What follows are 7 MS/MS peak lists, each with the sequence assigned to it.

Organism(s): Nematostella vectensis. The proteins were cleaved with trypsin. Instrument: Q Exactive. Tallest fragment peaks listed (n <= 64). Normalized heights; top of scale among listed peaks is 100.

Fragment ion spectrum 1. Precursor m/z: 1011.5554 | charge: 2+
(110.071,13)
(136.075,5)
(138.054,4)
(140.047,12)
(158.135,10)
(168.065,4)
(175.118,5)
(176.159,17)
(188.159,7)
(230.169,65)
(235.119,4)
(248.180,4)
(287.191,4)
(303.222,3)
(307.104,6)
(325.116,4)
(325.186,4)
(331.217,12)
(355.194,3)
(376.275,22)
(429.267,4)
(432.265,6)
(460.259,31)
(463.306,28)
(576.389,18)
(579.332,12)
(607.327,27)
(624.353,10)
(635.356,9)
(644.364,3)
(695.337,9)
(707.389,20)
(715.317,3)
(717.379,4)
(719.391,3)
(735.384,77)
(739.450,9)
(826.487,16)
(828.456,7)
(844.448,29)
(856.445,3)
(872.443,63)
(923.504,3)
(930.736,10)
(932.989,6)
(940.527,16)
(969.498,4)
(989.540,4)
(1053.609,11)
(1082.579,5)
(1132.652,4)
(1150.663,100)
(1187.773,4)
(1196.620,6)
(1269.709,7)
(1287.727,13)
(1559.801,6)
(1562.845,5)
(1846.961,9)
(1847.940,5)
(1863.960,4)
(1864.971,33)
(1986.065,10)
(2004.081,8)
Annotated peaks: 110.07 is imm H, 136.08 is imm Y, 230.17 is whole tag, 235.12 is internal-HP, 303.22 is a1, 325.19 is internal-PLN, 331.22 is b1, 376.28 is y1, 432.27 is a2, 460.26 is b2, 463.31 is y2, 576.39 is y3, 579.33 is a3, 607.33 is b3, 635.36 is y9-H2O++, 644.36 is y9++, 707.39 is a4, 717.38 is b4-H2O, 735.38 is b4, 739.45 is y4, 826.49 is y5, 844.45 is a5, 872.44 is b5, 923.50 is y6-NH3, 940.53 is y6, 969.50 is b6, 1053.61 is y7, 1082.58 is b7, 1132.65 is y8-H2O, 1150.66 is y8, 1196.62 is b8, 1269.71 is y9-H2O, 1287.73 is y9, 1559.80 is b11, 1562.85 is y11
Ranking:
1. [+229.1629]-TEFQHPLNSYLSK[+229.1629] 99%
Error: -1.2 ppm

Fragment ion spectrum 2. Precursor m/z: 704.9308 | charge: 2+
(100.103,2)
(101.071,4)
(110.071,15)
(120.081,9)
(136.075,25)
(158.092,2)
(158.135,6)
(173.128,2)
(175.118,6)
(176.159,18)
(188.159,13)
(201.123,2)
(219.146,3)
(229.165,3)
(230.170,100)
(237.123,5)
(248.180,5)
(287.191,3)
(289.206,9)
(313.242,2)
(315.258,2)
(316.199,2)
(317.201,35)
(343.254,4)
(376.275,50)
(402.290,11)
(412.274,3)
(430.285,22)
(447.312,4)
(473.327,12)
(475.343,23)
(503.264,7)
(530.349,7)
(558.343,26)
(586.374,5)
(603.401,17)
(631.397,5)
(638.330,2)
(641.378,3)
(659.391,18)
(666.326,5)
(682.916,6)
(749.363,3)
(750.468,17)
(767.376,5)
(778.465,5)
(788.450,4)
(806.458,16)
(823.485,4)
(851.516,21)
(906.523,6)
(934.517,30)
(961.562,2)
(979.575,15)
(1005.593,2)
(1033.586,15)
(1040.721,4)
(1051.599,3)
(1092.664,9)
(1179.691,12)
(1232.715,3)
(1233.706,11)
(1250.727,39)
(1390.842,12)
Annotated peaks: 101.07 is imm Q, 120.08 is imm F, 230.17 is whole tag, 289.21 is a1, 317.20 is b1, 376.28 is y1, 402.29 is a2, 412.27 is b2-H2O, 430.29 is b2, 475.34 is y2, 530.35 is a3, 558.34 is b3, 586.37 is y3-NH3, 603.40 is y3, 631.40 is a4, 641.38 is b4-H2O, 659.39 is b4, 750.47 is y4, 778.47 is a5, 788.45 is b5-H2O, 806.46 is b5, 851.52 is y5, 906.52 is a6, 934.52 is b6, 961.56 is y6-H2O, 979.58 is y6, 1005.59 is a7, 1033.59 is b7, 1092.66 is y7
Ranking:
1. [+229.1629]-SLQTFQVK[+229.1629] 99%
Error: -1.5 ppm

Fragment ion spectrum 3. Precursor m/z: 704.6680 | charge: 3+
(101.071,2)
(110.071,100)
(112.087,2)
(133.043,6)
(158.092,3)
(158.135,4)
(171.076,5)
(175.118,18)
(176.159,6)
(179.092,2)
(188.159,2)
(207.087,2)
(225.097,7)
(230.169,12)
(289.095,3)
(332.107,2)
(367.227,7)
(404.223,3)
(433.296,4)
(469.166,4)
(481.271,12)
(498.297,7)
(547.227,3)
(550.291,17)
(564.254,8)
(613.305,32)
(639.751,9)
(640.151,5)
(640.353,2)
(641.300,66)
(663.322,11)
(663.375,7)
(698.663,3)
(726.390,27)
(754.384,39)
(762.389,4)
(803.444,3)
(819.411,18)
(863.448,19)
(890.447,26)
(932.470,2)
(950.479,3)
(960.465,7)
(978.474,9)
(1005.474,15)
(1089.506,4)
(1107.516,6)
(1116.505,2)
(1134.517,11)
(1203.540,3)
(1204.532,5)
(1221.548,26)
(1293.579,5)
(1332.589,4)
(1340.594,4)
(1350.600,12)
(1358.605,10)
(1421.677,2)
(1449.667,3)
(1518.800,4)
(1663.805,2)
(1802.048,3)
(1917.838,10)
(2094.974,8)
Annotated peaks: 101.07 is imm Q, 110.07 is imm H, 112.09 is imm R-NH3, 133.04 is imm C(cam), 158.09 is y1-NH3, 175.12 is y1, 207.09 is internal-HS-H2O, 225.10 is internal-HS, 230.17 is whole tag, 289.10 is internal-C[+57.0215]Q, 332.11 is internal-SED, 367.23 is b1, 404.22 is y3, 469.17 is internal-HSED, 481.27 is b2, 547.23 is y4-NH3, 564.25 is y4, 613.31 is a3, 641.30 is b3, 663.32 is y5, 698.66 is p-H2O+++, 726.39 is a4, 754.38 is b4, 762.39 is y6, 819.41 is y7, 890.45 is y8, 950.48 is a6, 960.47 is b6-H2O, 978.47 is b6, 1005.47 is y9, 1089.51 is b7-H2O, 1107.52 is b7, 1116.51 is y10-H2O, 1134.52 is y10, 1203.54 is y11-H2O, 1204.53 is b8-H2O, 1221.55 is y11, 1293.58 is b9, 1332.59 is b10-H2O, 1340.59 is y12-H2O, 1350.60 is b10, 1358.61 is y12, 1421.68 is a11, 1449.67 is b11
Ranking:
1. [+229.1629]-HNC[+57.0215]IHSEDAGVVC[+57.0215]QTR 99%
Error: -0.8 ppm

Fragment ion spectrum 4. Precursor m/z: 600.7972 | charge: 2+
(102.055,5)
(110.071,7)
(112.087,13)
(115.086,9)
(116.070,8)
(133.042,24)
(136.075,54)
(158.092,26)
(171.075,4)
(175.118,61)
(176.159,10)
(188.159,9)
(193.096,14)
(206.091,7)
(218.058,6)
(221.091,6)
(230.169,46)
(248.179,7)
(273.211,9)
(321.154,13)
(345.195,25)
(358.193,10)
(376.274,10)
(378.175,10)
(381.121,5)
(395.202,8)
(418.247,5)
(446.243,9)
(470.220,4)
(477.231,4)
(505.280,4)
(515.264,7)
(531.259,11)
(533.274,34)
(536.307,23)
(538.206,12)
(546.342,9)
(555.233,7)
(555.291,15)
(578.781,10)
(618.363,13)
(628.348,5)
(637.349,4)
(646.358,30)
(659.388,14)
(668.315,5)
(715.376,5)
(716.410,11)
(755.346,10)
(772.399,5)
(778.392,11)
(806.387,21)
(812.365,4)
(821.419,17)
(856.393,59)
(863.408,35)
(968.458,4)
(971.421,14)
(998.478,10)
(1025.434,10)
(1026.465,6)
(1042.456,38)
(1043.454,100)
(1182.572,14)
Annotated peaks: 112.09 is imm R-NH3, 133.04 is imm C(cam), 136.08 is imm Y, 158.09 is y1-NH3, 175.12 is y1, 193.10 is internal-GY-CO, 218.06 is internal-C[+57.0215]G, 221.09 is internal-GY, 230.17 is whole tag, 321.15 is y2-NH3, 345.20 is b1, 378.18 is y6++, 381.12 is internal-C[+57.0215]GY, 395.20 is y3, 418.25 is a2, 446.24 is b2, 505.28 is a3, 515.26 is b3-H2O, 533.27 is b3, 538.21 is y4-NH3, 555.23 is y4, 618.36 is a4, 628.35 is b4-H2O, 646.36 is b4, 668.32 is y5, 755.35 is y6, 778.39 is a5, 806.39 is b5, 856.39 is y7, 863.41 is b6, 998.48 is a7, 1026.47 is b7
Ranking:
1. [+229.1629]-DTSLC[+57.0215]GYR 99%
Error: -0.8 ppm

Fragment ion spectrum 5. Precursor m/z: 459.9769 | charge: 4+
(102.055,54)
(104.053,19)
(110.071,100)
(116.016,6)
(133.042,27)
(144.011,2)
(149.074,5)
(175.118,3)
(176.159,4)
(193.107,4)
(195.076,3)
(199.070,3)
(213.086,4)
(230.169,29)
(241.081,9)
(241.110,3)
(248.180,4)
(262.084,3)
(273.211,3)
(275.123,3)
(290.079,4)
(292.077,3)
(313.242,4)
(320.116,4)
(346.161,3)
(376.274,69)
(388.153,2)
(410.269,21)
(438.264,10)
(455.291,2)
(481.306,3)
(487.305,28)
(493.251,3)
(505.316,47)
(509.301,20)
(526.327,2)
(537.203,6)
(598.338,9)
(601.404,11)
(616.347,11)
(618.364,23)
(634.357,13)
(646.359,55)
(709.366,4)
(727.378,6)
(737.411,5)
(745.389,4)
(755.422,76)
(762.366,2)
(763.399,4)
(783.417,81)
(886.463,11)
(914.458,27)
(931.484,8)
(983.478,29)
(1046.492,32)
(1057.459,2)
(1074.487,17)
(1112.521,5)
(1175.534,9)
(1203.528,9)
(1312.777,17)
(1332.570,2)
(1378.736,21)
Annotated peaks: 102.06 is imm E, 104.05 is imm M, 110.07 is imm H, 133.04 is imm C(cam), 230.17 is whole tag, 262.08 is internal-C[+57.0215]E-CO, 273.21 is a1, 275.12 is internal-HH, 290.08 is internal-C[+57.0215]E, 292.08 is internal-MC[+57.0215], 346.16 is internal-HAH, 376.27 is y1, 410.27 is a2, 438.26 is b2, 481.31 is a3, 487.31 is y2-H2O, 505.32 is y2, 509.30 is b3, 616.35 is y3-H2O, 618.36 is a4, 634.36 is y3, 646.36 is b4, 745.39 is y4-H2O, 755.42 is a5, 763.40 is y4, 783.42 is b5, 886.46 is a6, 914.46 is b6, 1046.49 is a7, 1074.49 is b7, 1175.53 is a8, 1203.53 is b8, 1332.57 is b9
Ranking:
1. [+229.1629]-AHAHHMC[+57.0215]EEEK[+229.1629] 99%
Error: -1.5 ppm

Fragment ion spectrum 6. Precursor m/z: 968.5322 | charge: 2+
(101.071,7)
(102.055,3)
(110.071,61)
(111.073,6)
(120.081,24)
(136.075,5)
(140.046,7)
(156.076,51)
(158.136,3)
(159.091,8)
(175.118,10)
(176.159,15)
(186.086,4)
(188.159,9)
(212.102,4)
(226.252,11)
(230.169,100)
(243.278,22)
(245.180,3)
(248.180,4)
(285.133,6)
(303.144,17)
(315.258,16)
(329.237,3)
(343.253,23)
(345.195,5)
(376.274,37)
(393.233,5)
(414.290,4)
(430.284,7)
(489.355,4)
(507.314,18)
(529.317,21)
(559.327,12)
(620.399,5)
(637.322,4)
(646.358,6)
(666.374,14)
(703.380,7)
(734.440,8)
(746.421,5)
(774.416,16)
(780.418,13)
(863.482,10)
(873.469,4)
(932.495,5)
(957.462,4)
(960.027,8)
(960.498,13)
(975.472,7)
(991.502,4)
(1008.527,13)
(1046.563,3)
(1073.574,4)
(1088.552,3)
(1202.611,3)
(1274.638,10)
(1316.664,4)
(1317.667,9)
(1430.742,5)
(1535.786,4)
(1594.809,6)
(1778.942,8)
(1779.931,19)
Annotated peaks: 102.06 is imm E, 159.09 is imm W, 230.17 is whole tag, 315.26 is a1, 343.25 is b1, 376.27 is y1, 430.28 is b2, 507.31 is y2, 559.33 is b3, 620.40 is y3, 646.36 is b4, 703.38 is b5, 734.44 is y4, 746.42 is a6, 774.42 is b6, 863.48 is y5, 932.50 is a7, 960.50 is b7, 1073.57 is b8, 1202.61 is b9, 1316.66 is b10
Ranking:
1. [+229.1629]-LSESGAWIENIMK[+229.1629] 99%
Error: -2.2 ppm

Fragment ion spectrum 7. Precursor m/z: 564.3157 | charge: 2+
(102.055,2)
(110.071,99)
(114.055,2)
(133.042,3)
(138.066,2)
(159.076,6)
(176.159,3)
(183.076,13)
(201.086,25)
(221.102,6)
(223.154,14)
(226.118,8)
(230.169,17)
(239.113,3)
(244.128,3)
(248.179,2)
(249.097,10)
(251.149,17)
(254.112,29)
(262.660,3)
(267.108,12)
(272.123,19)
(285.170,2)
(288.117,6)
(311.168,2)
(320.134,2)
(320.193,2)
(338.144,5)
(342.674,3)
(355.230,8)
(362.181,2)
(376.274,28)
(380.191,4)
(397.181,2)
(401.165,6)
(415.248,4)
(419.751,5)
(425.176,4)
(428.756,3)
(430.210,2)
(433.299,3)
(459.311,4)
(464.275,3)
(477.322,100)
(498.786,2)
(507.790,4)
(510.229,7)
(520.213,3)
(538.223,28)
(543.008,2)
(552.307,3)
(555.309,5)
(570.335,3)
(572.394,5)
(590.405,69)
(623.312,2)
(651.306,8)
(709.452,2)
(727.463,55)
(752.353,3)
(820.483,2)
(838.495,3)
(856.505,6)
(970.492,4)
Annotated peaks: 102.06 is imm E, 110.07 is imm H, 114.06 is b1, 159.08 is internal-SA, 183.08 is b2-H2O, 201.09 is b2, 223.15 is internal-HL-CO, 230.17 is whole tag, 239.11 is internal-EH-CO, 244.13 is a3, 249.10 is internal-EH-H2O, 251.15 is internal-HL, 254.11 is b3-H2O, 267.11 is internal-EH, 272.12 is b3, 288.12 is internal-SAE, 320.13 is internal-AEH-H2O, 338.14 is internal-AEH, 355.23 is y4-H2O++, 362.18 is internal-EHL-H2O, 376.27 is y1, 380.19 is internal-EHL, 401.17 is b4, 419.75 is y5-H2O++, 425.18 is internal-SAEH, 428.76 is y5++, 459.31 is y2-H2O, 464.28 is y6++, 477.32 is y2, 498.79 is y7-H2O++, 507.79 is y7++, 510.23 is a5, 520.21 is b5-H2O, 538.22 is b5, 555.31 is p-H2O++, 572.39 is y3-H2O, 590.41 is y3, 623.31 is a6, 651.31 is b6, 709.45 is y4-H2O, 727.46 is y4, 752.35 is b7, 838.50 is y5-H2O, 856.51 is y5
Ranking:
1. [+42.0106]-ASAEHLTK[+229.1629] 99%
Error: -1.5 ppm